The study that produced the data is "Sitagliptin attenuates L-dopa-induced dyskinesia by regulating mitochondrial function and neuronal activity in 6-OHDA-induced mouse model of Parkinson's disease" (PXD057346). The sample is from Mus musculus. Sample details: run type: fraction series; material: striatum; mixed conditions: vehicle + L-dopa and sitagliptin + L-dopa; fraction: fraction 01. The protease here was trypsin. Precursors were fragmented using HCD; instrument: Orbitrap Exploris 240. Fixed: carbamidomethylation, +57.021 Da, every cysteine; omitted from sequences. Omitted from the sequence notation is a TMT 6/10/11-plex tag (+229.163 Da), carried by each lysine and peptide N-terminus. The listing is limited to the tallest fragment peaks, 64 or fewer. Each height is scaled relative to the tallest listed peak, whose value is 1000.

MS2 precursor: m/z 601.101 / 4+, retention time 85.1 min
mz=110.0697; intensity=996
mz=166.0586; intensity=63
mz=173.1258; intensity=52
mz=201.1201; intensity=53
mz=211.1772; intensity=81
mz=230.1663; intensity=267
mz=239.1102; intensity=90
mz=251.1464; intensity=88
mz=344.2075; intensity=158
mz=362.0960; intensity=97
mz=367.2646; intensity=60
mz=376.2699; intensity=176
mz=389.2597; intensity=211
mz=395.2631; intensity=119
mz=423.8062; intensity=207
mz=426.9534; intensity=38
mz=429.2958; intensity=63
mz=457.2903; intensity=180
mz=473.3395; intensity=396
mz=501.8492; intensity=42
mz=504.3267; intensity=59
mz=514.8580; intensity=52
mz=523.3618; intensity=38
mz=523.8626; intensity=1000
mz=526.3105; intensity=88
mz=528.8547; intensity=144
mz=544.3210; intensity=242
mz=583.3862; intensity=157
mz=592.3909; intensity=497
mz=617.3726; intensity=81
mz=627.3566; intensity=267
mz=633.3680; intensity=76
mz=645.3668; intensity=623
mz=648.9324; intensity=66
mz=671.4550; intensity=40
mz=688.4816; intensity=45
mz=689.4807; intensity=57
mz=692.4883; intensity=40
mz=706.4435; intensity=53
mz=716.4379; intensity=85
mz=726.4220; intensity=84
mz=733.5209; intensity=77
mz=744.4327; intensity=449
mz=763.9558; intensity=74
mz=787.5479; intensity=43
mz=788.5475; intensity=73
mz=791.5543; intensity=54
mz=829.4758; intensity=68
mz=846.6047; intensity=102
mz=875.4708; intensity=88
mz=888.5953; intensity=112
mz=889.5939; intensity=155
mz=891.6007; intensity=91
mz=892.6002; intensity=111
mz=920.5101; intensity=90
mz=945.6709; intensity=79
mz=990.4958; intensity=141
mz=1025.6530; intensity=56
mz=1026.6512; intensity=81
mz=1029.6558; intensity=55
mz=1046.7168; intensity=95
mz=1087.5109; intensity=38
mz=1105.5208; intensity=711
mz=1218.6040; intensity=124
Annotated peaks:
m/z 523.8626: y5++
m/z 110.0697: immonium H
m/z 1105.5208: b8+
m/z 645.3668: b4+
m/z 592.3909: y6++
m/z 744.4327: b5+
m/z 473.3395: y4++
m/z 627.3566: b4-H2O+
m/z 230.1663: intact tag
m/z 544.3210: b3+
m/z 423.8062: y3++
m/z 457.2903: b2+
m/z 376.2699: y1+
m/z 344.2075: b1+
m/z 583.3862: y6-H2O++
m/z 990.4958: b7+
m/z 1218.6040: b9+
m/z 395.2631: y6+++
m/z 846.6047: y3+
m/z 362.0960: internal MDD
m/z 1046.7168: y5+
m/z 239.1102: internal HT
m/z 251.1464: internal IH
m/z 875.4708: b6+
m/z 526.3105: b3-H2O+
m/z 716.4379: a5+
m/z 726.4220: b5-H2O+
m/z 617.3726: a4+
m/z 945.6709: y4+
m/z 733.5209: y2+
m/z 763.9558: y9++
m/z 829.4758: y10++
m/z 648.9324: y7++
m/z 429.2958: a2+
m/z 367.2646: y2++
m/z 706.4435: y8++
m/z 201.1201: internal LS
m/z 173.1258: internal LS-CO
m/z 514.8580: y5-H2O++
m/z 671.4550: internal TVLK
m/z 1087.5109: b8-H2O+
Best hit: NLSTVMDDIHTVLKK (confidence 99%)
Mods: only the fixed ones
Chemical formula: C98[13C]12H188N23[15N]3O30S
Monoisotopic mass: 2400.4019 Da
Matched intensity: 82%
Backbone bonds with an ion: 14 of 14
Protein: Cell division cycle and apoptosis regulator protein 1 (Ccar1, Q8CH18)
Location: 1113-1127
Precursor neutral mass: 2400.375 Da